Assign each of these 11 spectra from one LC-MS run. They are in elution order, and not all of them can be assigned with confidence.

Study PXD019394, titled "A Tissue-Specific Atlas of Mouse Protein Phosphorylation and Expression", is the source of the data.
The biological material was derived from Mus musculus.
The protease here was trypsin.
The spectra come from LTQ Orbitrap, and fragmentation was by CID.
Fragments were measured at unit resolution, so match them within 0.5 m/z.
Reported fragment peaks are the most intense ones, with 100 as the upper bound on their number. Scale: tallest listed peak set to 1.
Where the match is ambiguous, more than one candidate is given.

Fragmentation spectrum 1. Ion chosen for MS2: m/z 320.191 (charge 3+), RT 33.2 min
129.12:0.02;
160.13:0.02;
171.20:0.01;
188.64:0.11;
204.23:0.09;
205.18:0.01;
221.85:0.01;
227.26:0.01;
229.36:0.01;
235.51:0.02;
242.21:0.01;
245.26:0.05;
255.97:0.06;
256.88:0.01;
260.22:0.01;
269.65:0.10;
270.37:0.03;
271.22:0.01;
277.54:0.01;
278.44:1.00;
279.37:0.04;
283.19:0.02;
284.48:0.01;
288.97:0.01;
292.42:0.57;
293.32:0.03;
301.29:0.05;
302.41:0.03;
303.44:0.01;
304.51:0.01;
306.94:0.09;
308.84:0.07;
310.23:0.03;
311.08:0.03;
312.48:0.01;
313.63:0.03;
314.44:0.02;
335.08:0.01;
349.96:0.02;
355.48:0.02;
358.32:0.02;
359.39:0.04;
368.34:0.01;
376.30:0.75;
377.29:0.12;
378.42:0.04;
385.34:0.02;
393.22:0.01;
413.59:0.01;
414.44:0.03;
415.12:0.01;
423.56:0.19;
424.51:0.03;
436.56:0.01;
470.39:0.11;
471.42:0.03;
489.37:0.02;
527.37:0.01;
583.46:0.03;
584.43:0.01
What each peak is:
188.64: y4++
204.23: y2+
245.26: y5++
292.42: b5++
376.30: y4+
377.29: y4+ 13C
423.56: y8++
470.39: b4+
471.42: b4+ 13C
489.37: y5+
583.46: b5+
584.43: b5+ 13C
Peptide call: IKDLLGN(deam)GK
Probability: 0.95
Alternatives: none found
Observed mass: 957.551 Da
Residues whose order the peaks leave open: K2-L4, G6-N7, G8-K9

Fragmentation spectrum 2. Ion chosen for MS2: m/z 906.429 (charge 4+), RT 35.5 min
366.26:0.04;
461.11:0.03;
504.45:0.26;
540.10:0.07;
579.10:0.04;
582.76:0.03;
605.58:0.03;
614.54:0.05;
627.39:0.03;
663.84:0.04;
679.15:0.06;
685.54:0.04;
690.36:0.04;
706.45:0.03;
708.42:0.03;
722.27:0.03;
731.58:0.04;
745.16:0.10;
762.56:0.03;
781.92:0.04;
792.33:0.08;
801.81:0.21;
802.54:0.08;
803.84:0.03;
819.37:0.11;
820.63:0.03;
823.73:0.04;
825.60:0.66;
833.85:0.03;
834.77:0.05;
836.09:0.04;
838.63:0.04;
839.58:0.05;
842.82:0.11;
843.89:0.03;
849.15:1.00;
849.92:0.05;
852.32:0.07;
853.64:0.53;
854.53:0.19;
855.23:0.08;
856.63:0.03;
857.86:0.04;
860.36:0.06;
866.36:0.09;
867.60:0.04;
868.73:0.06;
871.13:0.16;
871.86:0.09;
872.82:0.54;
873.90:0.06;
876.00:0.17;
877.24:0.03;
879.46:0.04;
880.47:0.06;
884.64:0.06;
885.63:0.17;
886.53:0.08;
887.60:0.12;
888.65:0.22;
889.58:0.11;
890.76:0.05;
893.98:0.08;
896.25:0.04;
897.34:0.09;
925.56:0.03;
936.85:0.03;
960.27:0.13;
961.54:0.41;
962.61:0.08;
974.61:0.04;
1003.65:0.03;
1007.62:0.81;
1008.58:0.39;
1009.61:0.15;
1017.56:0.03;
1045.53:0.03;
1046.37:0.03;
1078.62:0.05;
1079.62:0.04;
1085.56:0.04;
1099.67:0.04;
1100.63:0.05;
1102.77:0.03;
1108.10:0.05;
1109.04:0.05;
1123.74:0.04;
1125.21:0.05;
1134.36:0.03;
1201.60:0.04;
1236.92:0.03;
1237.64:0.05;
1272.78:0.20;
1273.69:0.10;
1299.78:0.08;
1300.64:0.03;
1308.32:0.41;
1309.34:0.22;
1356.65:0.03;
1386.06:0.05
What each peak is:
876.00: b17++
888.65: y19++
960.27: b19++
1085.56: y23++
1272.78: b25++
1308.32: b26++
Peptide call: AEPEKSEGAAEEQPEPAPAPEQEAAAPGPAAGGE(cam)APK
Probability: 0.35
Alternatives: none of these 0.65
Observed mass: 3621.687 Da

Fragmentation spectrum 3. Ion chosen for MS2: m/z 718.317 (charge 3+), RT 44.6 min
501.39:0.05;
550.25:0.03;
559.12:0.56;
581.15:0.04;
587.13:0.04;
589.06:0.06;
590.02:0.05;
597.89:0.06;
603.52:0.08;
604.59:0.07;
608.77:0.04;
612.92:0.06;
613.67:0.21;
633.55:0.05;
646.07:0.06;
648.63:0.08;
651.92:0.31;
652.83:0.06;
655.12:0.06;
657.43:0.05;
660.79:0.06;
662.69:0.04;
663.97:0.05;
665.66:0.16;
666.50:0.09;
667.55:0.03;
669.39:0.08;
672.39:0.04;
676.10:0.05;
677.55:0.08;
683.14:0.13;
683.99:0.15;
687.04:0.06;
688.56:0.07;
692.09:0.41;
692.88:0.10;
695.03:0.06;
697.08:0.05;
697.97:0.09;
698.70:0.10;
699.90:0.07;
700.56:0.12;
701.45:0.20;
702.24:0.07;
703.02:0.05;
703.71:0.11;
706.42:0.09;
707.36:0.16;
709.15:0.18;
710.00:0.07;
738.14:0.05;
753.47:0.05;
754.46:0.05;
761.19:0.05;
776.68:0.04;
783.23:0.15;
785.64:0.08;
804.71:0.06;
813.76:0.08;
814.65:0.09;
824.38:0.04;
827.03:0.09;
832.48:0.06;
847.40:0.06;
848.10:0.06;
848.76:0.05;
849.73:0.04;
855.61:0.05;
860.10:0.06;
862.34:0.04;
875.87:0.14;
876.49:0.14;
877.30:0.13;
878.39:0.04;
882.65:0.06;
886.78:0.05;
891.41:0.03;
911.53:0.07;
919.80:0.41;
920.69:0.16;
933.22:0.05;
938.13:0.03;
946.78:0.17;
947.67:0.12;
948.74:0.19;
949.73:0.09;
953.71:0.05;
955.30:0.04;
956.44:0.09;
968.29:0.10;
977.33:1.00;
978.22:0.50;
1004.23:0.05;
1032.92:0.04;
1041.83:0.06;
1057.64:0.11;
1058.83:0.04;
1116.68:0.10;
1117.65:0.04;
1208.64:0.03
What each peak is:
501.39: y5+
613.67: y15+++ or b15+++
651.92: y16+++
701.45: y11++
783.23: y12++
785.64: y7+
827.03: b13++
875.87: y14++
919.80: b15++ or y15++
948.74: y8+
949.73: y8+ 13C
977.33: y16++
Peptide call: AEDSGEYH(cam)C(cam)VYHFVSAPK
Probability: 0.65
Alternatives: AEDSGE(cam)YHC(cam)VYHFVSAPK 0.10; none of these 0.25
Observed mass: 2151.929 Da

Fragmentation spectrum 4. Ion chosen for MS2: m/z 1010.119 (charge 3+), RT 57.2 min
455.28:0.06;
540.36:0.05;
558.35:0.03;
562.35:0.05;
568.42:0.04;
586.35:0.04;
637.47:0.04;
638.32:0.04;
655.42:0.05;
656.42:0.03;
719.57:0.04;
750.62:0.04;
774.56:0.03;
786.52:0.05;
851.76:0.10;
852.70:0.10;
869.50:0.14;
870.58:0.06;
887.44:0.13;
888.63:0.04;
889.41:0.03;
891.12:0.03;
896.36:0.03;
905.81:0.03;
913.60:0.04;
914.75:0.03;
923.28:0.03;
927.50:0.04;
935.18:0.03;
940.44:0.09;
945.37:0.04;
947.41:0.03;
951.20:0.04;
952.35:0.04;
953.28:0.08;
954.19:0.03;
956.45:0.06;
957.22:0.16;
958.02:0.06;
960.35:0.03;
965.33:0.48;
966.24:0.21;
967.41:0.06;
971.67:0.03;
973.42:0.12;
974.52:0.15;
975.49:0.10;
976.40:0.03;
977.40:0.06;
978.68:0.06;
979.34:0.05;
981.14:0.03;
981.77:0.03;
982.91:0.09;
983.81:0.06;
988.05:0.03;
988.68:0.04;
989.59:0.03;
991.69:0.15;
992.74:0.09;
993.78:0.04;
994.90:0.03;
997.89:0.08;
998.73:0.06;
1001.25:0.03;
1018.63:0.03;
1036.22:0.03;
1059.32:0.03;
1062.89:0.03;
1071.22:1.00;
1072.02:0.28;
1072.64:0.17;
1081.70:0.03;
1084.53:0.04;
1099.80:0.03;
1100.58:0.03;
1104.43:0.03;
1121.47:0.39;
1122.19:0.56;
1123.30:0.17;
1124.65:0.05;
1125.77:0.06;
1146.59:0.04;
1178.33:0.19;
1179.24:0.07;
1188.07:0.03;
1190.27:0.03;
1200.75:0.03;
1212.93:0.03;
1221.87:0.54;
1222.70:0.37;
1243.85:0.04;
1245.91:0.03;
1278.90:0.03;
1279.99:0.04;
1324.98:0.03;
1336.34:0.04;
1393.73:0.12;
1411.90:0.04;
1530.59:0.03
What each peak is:
586.35: b5+
786.52: b7+
852.70: y14++ or y22+++
869.50: b8-H2O+
870.58: b8-H2O+ 13C
887.44: b8+
888.63: b8+ 13C
965.33: y16++
1071.22: y18++
1122.19: y19++
1124.65: y9+
1221.87: y21++
1393.73: y24++
Peptide call: ELDDISLTPDPEPTHEDPNYLM(ox)AN(deam)ER
Probability: 0.85
Alternatives: none of these 0.15
Observed mass: 3027.335 Da
Residues whose order the peaks leave open: E1-L2, D3-I5, S6-L7, P9-D10, P11-D17, P18-R26

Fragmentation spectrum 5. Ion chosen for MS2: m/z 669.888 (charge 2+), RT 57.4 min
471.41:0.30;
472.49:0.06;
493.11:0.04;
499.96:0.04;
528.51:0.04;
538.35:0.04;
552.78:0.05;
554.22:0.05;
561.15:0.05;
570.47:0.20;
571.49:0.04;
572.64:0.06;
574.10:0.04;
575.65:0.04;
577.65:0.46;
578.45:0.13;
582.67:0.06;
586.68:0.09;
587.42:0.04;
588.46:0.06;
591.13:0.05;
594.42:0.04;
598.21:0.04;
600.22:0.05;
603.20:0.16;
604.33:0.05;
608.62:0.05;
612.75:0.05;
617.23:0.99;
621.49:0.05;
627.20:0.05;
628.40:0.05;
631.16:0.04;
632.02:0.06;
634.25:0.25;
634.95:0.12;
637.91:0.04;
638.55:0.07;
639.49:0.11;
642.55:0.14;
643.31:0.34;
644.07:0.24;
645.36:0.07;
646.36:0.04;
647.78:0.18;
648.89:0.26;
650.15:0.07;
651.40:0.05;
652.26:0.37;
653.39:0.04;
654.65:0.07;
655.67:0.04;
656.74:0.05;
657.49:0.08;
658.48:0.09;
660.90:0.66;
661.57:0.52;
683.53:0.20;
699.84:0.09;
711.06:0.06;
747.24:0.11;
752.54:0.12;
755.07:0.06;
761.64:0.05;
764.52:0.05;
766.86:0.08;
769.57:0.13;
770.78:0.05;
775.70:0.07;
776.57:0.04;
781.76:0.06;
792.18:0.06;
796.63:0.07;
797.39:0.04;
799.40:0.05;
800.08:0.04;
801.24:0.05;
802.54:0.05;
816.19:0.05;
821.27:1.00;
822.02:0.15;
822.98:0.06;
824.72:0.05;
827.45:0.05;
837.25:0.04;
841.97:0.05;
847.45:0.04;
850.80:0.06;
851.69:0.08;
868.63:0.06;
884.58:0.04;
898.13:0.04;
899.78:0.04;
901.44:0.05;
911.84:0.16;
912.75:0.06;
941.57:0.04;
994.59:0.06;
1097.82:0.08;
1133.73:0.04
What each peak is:
471.41: y5+
472.49: y5+ 13C
570.47: y6+
571.49: y6+ 13C
639.49: b6-NH3+
660.90: precursor-H2O++
683.53: y7+
752.54: b7-NH3+
769.57: b7+
796.63: y8+
868.63: b8+
Peptide call: QIGEN(deam)LIVPGGIK
Probability: 0.85
Alternatives: Q(deam)IGENLIVPGGIK 0.05
Observed mass: 1337.761 Da
Residues whose order the peaks leave open: Q1-N5, P9-K13

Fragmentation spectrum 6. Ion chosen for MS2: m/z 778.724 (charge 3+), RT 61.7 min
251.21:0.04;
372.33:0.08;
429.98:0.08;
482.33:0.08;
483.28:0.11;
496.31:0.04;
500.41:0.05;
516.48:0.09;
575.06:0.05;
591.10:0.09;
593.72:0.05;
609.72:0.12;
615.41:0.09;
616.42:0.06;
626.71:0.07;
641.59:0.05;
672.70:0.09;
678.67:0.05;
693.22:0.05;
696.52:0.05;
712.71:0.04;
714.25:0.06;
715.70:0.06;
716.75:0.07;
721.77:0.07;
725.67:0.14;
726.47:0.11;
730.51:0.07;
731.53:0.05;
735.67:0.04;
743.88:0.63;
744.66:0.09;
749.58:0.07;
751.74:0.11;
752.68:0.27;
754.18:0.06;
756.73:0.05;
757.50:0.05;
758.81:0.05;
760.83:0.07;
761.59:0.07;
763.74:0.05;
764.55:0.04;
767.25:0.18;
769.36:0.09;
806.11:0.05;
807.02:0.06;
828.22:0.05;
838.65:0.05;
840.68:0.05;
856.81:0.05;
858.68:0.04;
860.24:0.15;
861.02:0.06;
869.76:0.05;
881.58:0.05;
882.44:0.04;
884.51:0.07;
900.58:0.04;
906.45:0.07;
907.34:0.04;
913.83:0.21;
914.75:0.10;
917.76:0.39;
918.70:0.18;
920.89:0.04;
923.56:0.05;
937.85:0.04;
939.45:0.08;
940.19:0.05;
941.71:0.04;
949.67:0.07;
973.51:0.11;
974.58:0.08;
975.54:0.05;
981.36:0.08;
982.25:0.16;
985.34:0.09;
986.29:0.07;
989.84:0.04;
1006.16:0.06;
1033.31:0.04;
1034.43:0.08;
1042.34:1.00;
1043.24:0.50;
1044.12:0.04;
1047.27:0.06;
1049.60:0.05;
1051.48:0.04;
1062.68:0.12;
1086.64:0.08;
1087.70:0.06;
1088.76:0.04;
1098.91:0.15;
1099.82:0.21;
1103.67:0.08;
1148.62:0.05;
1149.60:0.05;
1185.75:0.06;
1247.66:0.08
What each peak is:
251.21: b2+
372.33: y3+
483.28: y4-NH3+
500.41: y4+
615.41: y5+ or b11-H2O++
767.25: y13++
860.24: b15++
917.76: b16++
973.51: y8+
974.58: y8+ 13C
981.36: b17++
985.34: y17++
1042.34: y18++
1049.60: b9+
1086.64: y9+
1087.70: y9+ 13C
1098.91: y19++
1148.62: b10+
1185.75: y10+
1247.66: b11+
Peptide call: HINSAFMTFVVLDKDDQPQK as its M+1 isotope
Probability: 0.90
Alternatives: none found
Observed mass: 2333.150 Da (M+1 peak)
Residues whose order the peaks leave open: S4-M7, T8-F9, D13-D15, P18-K20

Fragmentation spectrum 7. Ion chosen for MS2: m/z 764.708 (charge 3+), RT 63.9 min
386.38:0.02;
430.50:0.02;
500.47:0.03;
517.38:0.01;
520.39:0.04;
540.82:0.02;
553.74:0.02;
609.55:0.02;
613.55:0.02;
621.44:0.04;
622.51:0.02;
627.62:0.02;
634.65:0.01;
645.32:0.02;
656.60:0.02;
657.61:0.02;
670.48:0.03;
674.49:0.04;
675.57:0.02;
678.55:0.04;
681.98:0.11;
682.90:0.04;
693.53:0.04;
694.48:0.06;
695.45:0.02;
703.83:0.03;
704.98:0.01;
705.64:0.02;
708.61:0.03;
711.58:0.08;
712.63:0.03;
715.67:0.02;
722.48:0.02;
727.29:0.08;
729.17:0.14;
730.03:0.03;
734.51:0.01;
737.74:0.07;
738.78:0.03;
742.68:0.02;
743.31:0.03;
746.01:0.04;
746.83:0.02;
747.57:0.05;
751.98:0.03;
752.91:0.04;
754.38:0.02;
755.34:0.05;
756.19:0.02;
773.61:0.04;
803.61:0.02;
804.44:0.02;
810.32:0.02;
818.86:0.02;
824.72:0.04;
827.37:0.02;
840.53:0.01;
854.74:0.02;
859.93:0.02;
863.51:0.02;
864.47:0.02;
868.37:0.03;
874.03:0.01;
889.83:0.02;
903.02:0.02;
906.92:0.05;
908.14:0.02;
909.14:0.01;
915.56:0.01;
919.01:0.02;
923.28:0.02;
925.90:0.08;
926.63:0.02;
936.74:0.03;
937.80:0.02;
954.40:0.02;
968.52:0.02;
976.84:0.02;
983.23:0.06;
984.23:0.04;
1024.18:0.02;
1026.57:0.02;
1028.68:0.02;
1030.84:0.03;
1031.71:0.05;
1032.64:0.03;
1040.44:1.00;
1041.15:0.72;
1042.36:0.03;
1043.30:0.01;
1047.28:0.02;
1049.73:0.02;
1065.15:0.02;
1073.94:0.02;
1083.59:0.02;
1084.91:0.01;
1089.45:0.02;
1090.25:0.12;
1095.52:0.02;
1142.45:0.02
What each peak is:
674.49: y6+
675.57: y6+ 13C
936.74: y8+
937.80: y8+ 13C
1040.44: y18++
1090.25: y19++
Peptide call: IVNDDQ(deam)SFHADLYVEDGLIK
Probability: 0.35
Alternatives: IVN(deam)DDQSFHADLYVEDGLIK 0.10; none of these 0.55
Observed mass: 2291.102 Da

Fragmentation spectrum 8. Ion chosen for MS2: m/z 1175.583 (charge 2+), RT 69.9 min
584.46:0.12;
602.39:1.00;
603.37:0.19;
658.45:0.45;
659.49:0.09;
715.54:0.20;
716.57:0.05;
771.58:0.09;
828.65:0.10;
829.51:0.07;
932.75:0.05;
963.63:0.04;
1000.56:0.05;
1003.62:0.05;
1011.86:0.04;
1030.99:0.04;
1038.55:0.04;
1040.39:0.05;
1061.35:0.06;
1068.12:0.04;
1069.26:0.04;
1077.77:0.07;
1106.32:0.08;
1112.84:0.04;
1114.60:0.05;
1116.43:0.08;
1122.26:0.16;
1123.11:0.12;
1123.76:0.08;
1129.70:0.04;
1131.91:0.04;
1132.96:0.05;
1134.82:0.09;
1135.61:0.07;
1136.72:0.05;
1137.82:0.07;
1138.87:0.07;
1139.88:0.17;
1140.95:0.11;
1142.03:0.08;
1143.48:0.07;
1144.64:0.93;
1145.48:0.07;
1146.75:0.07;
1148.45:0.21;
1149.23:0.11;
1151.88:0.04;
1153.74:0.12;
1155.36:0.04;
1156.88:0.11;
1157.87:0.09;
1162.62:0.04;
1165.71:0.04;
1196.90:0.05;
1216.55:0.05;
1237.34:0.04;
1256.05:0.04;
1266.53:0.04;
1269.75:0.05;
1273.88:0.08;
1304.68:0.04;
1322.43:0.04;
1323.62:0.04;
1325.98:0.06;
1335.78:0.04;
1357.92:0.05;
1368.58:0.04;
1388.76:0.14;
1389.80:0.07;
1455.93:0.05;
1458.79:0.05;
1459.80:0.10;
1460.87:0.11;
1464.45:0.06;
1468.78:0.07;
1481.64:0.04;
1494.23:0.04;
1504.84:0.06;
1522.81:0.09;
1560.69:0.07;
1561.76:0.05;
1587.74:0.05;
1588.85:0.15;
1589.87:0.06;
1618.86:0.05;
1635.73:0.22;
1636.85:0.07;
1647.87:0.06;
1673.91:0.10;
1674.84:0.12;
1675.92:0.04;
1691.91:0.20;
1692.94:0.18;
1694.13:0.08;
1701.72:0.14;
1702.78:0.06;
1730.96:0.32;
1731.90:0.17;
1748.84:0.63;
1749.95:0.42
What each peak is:
584.46: y6-H2O+
602.39: y6+
603.37: y6+ 13C
715.54: y7+
716.57: y7+ 13C
828.65: y8+
1038.55: y10-H2O+
1134.82: b10+
1216.55: y11+
1388.76: y12+
1389.80: y12+ 13C
1459.80: y13+
1460.87: y13+ 13C
1504.84: b13-H2O+
1522.81: b13+
1588.85: y14+
1589.87: y14+ 13C
1635.73: b14+
1636.85: b14+ 13C
1701.72: y15+
1702.78: y15+ 13C
1730.96: b15-H2O+
1731.90: b15-H2O+ 13C
1748.84: b15+
1749.95: b15+ 13C
Peptide call: VYEGSILEAD(cam)C(cam)DILIPAASEK
Probability: 0.30
Alternatives: VYEGSILEADC(cam)D(cam)ILIPAASEK 0.05; none of these 0.65
Observed mass: 2349.151 Da

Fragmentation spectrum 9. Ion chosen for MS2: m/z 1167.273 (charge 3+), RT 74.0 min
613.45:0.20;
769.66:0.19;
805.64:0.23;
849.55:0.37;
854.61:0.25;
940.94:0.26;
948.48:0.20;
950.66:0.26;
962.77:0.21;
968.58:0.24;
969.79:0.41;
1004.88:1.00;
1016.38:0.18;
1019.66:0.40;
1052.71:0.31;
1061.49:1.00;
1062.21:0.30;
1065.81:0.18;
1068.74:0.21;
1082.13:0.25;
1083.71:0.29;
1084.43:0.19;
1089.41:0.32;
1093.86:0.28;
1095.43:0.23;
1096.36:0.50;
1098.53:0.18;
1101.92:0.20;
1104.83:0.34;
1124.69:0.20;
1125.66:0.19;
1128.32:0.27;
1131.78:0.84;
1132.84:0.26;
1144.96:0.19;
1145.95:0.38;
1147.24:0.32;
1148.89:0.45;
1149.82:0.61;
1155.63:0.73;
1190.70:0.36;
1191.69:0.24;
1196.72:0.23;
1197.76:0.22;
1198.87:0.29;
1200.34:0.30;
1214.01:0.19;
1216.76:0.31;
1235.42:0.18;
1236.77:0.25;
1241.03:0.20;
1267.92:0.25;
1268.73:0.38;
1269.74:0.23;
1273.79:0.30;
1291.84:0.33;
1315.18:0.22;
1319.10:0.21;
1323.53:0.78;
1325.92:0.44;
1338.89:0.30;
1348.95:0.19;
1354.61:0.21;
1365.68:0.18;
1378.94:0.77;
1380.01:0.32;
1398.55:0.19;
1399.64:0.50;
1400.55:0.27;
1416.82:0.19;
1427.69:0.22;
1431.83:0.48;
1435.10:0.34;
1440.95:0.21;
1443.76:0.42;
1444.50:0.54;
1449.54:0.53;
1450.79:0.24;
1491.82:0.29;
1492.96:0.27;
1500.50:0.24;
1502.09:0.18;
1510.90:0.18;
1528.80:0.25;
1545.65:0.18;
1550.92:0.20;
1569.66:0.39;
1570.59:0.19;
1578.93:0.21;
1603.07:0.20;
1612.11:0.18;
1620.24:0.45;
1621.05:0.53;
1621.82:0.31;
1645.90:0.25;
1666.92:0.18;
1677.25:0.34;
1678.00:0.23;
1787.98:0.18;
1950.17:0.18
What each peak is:
613.45: b5+
849.55: y7+
854.61: b7+
940.94: b16++
1004.88: b27+++ or b17++
1019.66: y9+
1061.49: b18++
1068.74: b9+
1089.41: y29+++
1155.63: b20++
1190.70: y11+
1191.69: y11+ 13C
1216.76: y22++
1291.84: y12+
1323.53: y24++
1378.94: y13+ or y25-H2O++
1399.64: b25++
1444.50: y26++
1449.54: b26++
1491.82: y14+
1492.96: y14+ 13C
1569.66: y28++
1612.11: b29-H2O++
1621.05: b29++
1677.25: b30++
Peptide call: SFQHLLQTLN(deam)RPDSELQLSTGNGLFVNNDLK
Probability: 0.75
Alternatives: SFQHLLQTLNRPDSELQ(deam)LSTGNGLFVNNDLK 0.05; none of these 0.20
Observed mass: 3498.797 Da

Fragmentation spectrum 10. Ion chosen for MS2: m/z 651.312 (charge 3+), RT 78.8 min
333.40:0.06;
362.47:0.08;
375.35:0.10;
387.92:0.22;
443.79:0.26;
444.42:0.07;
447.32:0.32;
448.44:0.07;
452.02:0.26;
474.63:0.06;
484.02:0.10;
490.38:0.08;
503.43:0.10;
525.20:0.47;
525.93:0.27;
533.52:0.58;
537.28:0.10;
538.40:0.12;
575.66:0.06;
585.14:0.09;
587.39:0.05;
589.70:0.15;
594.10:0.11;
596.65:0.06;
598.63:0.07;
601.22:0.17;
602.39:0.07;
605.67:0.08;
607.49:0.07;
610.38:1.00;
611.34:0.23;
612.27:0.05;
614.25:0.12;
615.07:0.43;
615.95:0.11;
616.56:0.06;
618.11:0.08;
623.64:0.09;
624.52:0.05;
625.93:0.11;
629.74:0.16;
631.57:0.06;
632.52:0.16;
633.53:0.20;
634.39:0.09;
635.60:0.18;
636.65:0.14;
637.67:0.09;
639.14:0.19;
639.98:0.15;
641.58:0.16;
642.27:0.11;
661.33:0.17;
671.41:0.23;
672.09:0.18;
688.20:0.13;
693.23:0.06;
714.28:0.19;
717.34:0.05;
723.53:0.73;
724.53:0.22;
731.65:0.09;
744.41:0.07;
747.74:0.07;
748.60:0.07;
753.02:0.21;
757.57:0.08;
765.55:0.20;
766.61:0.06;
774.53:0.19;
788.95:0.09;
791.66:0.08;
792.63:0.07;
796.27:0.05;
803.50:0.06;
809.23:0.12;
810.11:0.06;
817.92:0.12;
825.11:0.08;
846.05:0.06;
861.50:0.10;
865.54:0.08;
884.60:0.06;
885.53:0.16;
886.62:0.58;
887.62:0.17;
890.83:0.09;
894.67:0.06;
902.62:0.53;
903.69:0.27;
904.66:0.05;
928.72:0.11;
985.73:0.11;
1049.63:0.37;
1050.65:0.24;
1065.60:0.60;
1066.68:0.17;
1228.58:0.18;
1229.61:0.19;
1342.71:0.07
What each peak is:
333.40: y2+
362.47: y5++
375.35: b4+
387.92: b8++
447.32: y3+
448.44: y3+ 13C
490.38: b5+
525.20: b10-H2O++ or y7++
610.38: y4+
611.34: y4+ 13C
661.33: b7+
672.09: b12++
723.53: y5+
724.53: y5+ 13C
774.53: b8+
817.92: y13++
865.54: y14-H2O++
885.53: b9-H2O+
886.62: y6+
887.62: y6+ 13C
1049.63: y7+
1050.65: y7+ 13C
1229.61: b11+
1342.71: b12+
Peptide call: FGIGDGNLQ(deam)YYLYNWK
Probability: 0.70
Alternatives: FGIGDGNLQYYLYN(deam)WK 0.15; FGIGDGNLQYYLYNWK as its M+1 isotope 0.10
Observed mass: 1950.914 Da

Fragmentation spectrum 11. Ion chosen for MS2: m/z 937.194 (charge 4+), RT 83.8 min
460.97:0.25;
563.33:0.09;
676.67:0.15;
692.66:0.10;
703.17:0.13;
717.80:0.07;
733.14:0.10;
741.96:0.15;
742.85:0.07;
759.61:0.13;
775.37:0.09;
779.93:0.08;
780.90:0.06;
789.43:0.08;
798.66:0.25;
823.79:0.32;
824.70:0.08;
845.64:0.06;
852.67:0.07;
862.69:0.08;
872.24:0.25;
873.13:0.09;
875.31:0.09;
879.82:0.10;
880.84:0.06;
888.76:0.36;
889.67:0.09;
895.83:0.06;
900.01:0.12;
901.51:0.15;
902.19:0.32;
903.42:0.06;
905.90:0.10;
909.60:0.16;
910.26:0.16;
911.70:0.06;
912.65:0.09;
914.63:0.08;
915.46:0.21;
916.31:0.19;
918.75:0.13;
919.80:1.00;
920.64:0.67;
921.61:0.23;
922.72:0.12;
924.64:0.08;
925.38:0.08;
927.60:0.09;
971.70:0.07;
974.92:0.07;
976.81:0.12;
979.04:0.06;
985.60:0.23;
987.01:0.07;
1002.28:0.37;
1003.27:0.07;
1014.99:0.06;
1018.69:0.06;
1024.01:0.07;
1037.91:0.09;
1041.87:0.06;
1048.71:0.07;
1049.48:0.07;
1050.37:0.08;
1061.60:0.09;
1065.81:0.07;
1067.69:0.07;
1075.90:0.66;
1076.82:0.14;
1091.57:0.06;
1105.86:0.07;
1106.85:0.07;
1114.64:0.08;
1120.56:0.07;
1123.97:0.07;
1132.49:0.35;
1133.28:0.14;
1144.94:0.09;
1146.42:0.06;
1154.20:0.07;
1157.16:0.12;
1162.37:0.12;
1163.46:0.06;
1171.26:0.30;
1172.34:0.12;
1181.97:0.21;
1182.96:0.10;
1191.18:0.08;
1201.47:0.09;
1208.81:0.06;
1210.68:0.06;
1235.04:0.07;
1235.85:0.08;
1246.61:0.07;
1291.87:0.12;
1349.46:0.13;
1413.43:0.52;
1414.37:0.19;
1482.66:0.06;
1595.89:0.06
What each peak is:
460.97: y7++
563.33: y4+
676.67: y5+
692.66: b12++
703.17: y11++
741.96: b13++
759.61: y12++
775.37: b7+
798.66: b14++
823.79: y6+
824.70: y6+ 13C
845.64: b8-NH3+
862.69: b8+
872.24: b15++
888.76: y14++
1048.71: y8+
1075.90: y17++
1091.57: b10+
1132.49: y18++
1235.85: b21++
1482.66: b13+
1595.89: b14+
Peptide call: SKDEEADSDNYEVLFN(deam)LEELKLDQPFIDC(cam)IR
Probability: 0.45
Alternatives: SKDEEADSDNYEVLFNLEELKLDQ(deam)PFIDC(cam)IR 0.25; SKDEEADSDNYEVLFNLEELKLDQPFIDC(cam)IR as its M+1 isotope 0.15
Observed mass: 3744.747 Da